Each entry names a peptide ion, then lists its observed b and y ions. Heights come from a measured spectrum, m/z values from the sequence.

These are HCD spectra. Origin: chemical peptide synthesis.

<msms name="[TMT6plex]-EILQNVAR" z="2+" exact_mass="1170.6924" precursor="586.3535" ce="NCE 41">
<mzs>175.119 246.156 345.224 359.213 459.267 472.297 585.381 587.326 700.410 713.440 813.494 827.482 926.551</mzs>
<intensities>1.00 0.14 0.09 0.81 0.11 0.92 0.83 0.12 0.20 0.63 0.33 0.54 0.07</intensities>
<ann>"y1" "y2" "y3" "b1" "y4" "b2" "b3" "y5" "y6" "b4" "y7" "b5" "b6"</ann>
</msms>

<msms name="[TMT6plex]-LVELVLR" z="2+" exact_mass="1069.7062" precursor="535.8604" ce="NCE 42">
<mzs>175.119 288.203 343.254 387.271 442.323 500.355 571.365 629.398 684.449 728.466 783.518</mzs>
<intensities>1.00 0.10 0.34 0.05 0.22 0.27 0.96 0.12 0.85 0.24 0.36</intensities>
<ann>"y1" "y2" "b1" "y3" "b2" "y4" "b3" "y5" "b4" "y6" "b5"</ann>
</msms>

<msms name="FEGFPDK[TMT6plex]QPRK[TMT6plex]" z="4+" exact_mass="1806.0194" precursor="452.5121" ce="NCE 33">
<mzs>277.118 334.140 372.254 376.276 442.947 491.970 510.977 553.991 663.917</mzs>
<intensities>0.06 0.02 0.18 0.09 0.17 0.04 1.00 0.43 0.02</intensities>
<ann>"b2" "b3" "y5^3" "y1" "y7^3" "y8^3" "y9^3" "y10^3" "y7^2"</ann>
</msms>